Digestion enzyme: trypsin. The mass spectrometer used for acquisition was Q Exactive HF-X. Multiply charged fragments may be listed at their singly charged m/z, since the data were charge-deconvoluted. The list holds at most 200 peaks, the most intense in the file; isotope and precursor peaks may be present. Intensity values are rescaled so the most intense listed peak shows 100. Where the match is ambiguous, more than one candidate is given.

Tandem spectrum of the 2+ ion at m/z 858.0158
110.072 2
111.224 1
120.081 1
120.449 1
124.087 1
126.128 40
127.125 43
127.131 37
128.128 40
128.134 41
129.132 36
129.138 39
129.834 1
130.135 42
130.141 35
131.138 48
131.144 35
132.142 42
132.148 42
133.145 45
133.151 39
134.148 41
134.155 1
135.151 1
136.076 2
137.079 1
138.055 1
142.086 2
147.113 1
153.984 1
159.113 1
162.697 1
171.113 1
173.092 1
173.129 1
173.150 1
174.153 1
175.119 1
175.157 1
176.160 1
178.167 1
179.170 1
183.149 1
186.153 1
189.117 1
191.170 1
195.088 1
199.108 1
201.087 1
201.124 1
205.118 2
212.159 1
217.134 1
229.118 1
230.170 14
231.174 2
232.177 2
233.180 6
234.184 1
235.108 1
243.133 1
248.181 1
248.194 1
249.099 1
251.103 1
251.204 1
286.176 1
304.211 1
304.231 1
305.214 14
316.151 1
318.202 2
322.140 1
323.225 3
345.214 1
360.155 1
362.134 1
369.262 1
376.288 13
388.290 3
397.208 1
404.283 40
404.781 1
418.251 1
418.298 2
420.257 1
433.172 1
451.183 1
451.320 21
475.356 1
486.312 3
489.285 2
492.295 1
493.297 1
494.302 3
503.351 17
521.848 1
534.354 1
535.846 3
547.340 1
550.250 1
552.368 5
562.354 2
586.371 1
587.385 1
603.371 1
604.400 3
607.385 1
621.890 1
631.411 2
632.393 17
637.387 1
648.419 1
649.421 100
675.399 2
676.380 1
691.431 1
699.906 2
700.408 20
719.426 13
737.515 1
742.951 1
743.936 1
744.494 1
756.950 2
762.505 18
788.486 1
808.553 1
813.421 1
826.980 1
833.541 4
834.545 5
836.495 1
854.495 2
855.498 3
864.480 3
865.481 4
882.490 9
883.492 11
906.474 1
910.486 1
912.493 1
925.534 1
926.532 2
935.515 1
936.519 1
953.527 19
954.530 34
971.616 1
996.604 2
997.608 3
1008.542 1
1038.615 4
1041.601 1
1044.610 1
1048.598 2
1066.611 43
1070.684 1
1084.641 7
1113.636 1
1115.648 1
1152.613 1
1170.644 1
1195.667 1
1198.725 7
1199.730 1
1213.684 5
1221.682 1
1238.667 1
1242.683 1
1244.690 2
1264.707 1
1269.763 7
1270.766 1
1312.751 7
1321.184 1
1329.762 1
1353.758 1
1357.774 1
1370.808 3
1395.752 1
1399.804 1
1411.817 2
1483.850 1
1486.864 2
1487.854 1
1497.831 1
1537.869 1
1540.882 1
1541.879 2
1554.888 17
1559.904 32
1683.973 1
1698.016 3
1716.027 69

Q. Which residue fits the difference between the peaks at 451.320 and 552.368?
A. Peak-to-peak difference 101.048; matches threonine (T), residue mass 101.048.

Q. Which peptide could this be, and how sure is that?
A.
- [+304.2071]-VVESYALPTK[+304.2071] (near certain, 99%)

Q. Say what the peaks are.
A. 451.320 (y1) | 552.368 (y2) | 649.421 (y3) | 762.505 (y4) | 833.541 (y5) | 996.604 (y6) | 404.283 (b1) | 503.351 (b2) | 632.393 (b3) | 719.426 (b4) | 882.490 (b5) | 953.527 (b6) | 1066.611 (b7) | 1264.707 (b9) | 534.354 (y2-18) | 631.411 (y3-18) | 744.494 (y4-18) | 864.480 (b5-18) | 935.515 (b6-18) | 1048.598 (b7-18) | 376.288 (a1) | 475.356 (a2) | 604.400 (a3) | 691.431 (a4) | 854.495 (a5) | 925.534 (a6) | 1038.615 (a7) | 171.113 (int(PT-28)) | 199.108 (int(PT)) | 201.124 (int(VE-28)) | 229.118 (int(VE)) | 235.108 (int(YA)) | 251.103 (int(SY)) | 316.151 (int(VES)) | 322.140 (int(SYA)) | 451.183 (int(ESYA)) | 136.076 (immonium Y) | 305.214 (intact tag) | 126.128 (reporter ion) | 127.125 (reporter ion) | 127.131 (reporter ion) | 128.128 (reporter ion) | 128.134 (reporter ion) | 129.132 (reporter ion) | 129.138 (reporter ion) | 130.135 (reporter ion) | 130.141 (reporter ion) | 131.138 (reporter ion) | 131.144 (reporter ion) | 132.142 (reporter ion) | 132.148 (reporter ion) | 133.145 (reporter ion) | 133.151 (reporter ion) | 134.148 (reporter ion) | 134.155 (reporter ion) | 135.151 (reporter ion) | 137.079 (immonium Y M+1)

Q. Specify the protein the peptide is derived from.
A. Large ribosomal subunit protein mL48 (MRPL48, A0A9F2N6H0), residues 123 to 132.

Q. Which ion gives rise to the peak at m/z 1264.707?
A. m/z 1264.707 represents b9, namely the first 9 residues (VVESYALPT), charge 1+.

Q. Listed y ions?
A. y1, y2, y3, y4, y5 and y6.

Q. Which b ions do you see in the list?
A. b1, b2, b3, b4, b5, b6, b7 and b9.